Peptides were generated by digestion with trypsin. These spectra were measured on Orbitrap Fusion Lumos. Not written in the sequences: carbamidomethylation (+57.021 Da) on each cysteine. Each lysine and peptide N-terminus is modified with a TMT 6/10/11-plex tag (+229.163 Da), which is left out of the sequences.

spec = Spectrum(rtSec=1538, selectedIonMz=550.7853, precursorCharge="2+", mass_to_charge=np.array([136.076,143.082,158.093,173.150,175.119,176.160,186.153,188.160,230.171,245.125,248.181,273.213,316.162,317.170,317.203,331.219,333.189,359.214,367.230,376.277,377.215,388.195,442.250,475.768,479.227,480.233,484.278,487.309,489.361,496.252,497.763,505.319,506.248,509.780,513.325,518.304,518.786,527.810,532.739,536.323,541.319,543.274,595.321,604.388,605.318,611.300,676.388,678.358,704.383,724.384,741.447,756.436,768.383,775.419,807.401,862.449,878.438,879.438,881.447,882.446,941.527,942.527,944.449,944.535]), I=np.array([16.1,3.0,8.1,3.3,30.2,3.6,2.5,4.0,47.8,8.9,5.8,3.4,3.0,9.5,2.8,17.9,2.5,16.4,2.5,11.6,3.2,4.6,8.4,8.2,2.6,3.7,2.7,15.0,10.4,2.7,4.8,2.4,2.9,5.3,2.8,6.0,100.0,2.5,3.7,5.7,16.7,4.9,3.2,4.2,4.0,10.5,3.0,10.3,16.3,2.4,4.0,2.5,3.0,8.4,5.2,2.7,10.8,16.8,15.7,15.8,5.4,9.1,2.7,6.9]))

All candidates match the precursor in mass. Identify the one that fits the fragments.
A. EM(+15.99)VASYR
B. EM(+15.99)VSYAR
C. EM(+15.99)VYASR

It's C: EM(+15.99)VYASR.

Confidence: confident
Fragment annotation: 518.786 is prec-CH4SO^2 | 230.171 is tag ion | 175.119 is y1 | 331.219 is a1 | 541.319 is b3-CH4SO | 359.214 is b1 | 704.383 is b4-CH4SO | 136.076 is immonium Y | 678.358 is y6-CH4SO | 245.125 is y2-NH3 | 775.419 is b5-CH4SO | 442.250 is b2-CH4SO | 158.093 is y1-NH3 | 605.318 is b3 | 595.321 is y5 | 316.162 is y3-NH3 | 768.383 is b4 | 506.248 is b2 | 862.449 is b6-CH4SO | 496.252 is y4 | 479.227 is y4-NH3 | 333.189 is y3